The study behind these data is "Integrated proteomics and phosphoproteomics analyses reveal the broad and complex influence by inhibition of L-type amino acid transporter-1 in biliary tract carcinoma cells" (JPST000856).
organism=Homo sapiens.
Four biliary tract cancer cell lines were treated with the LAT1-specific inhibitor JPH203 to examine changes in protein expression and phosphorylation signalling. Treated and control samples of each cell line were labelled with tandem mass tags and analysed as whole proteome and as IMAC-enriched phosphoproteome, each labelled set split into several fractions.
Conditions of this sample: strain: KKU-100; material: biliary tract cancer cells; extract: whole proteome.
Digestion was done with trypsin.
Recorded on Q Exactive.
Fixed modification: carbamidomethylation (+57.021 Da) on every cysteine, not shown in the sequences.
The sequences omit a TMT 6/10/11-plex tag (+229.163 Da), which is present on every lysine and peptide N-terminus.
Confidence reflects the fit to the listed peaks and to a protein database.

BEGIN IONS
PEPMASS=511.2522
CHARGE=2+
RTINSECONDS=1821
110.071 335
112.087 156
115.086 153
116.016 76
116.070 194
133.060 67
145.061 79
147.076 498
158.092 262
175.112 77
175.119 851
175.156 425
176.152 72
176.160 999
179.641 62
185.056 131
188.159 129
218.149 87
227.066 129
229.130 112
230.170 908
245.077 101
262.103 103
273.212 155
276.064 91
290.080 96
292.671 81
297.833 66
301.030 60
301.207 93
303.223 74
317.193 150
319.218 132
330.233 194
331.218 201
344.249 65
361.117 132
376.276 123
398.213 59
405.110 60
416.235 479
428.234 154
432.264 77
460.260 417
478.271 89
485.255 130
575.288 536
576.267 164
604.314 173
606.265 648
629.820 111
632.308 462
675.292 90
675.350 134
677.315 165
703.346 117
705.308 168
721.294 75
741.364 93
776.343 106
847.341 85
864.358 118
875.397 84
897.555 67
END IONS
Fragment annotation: 175.119 y1; 317.193 y3; 606.265 y5; 721.294 y6; 301.207 b1; 416.235 b2; 576.267 b3; 705.308 b4; 776.343 b5; 158.092 y1-NH3; 229.130 y2-NH3; 273.212 a1; 677.315 a4; 361.117 CEA internal; 405.110 N[Deamidated]CE internal; 112.087 immonium R-NH3; 230.170 tag ion
Best hit: AN[Deamidated]CEAAR (confidence 99%)
Error: +3.6 ppm
Share of listed intensity explained: 37%
Backbone bonds with an ion: 6 of 6
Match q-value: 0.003
Precursor neutral mass: 1020.490 Da